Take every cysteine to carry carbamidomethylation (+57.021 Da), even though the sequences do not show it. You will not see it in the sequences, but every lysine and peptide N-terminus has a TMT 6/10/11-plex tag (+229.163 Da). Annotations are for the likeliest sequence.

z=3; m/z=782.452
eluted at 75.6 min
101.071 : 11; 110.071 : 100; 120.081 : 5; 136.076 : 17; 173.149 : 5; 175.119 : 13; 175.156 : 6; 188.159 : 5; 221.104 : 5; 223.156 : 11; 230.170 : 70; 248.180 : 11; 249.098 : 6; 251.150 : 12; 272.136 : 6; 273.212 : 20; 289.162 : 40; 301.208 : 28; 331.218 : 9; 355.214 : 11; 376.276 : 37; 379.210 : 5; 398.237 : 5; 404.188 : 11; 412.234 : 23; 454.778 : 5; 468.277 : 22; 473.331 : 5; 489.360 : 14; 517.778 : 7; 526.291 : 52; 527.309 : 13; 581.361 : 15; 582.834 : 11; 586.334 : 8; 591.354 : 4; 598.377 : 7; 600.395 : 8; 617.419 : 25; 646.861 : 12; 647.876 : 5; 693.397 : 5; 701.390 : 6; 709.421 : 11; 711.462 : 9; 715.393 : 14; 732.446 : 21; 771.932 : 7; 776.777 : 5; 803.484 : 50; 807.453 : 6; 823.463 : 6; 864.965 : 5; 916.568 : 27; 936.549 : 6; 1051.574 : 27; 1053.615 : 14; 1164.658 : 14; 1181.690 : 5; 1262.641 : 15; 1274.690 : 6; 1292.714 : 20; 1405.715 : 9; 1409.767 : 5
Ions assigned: 101.071 -> imm Q | 110.071 -> imm H | 223.156 -> int HI-CO | 230.170 -> cleaved tag | 251.150 -> int HI | 331.218 -> b1 | 355.214 -> b4^2 | 376.276 -> y1 | 379.210 -> int HIQ | 412.234 -> b5^2 | 468.277 -> b2 | 489.360 -> y2 | 517.778 -> b7-NH3^2 | 526.291 -> b7^2 | 581.361 -> b3 | 582.834 -> b8^2 | 600.395 -> y3-NH3 | 617.419 -> y3 | 646.861 -> b9^2 | 709.421 -> b4 | 715.393 -> b10^2 | 732.446 -> y4 | 771.932 -> b11^2 | 776.777 -> prec-NH3^3 | 803.484 -> y5 | 807.453 -> b12^2 | 823.463 -> b5 | 864.965 -> b13^2 | 916.568 -> y6 | 936.549 -> b6 | 1051.574 -> b7 | 1164.658 -> b8 | 1181.690 -> y8 | 1292.714 -> b9
Likeliest peptide: THIQNIDIQHLADQLK
Probability: 99%
Formula: C98[13C]8H175N27[15N]2O30
Share of listed intensity explained: 69%
Cleavages seen: 15 of 15
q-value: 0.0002
Species: Canis lupus
Order not fixed by the main ion series: none
Probably mixed in: APSLLIYGDDNR [z=2] - 175.119 -> y1 | 289.162 -> y2 | 404.188 -> y3 | 598.377 -> b4 | 711.462 -> b5 | 1262.641 -> y11 | 1274.690 -> b10

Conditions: Species sampled: Canis lupus. For digestion, trypsin was used. The data come from Q Exactive.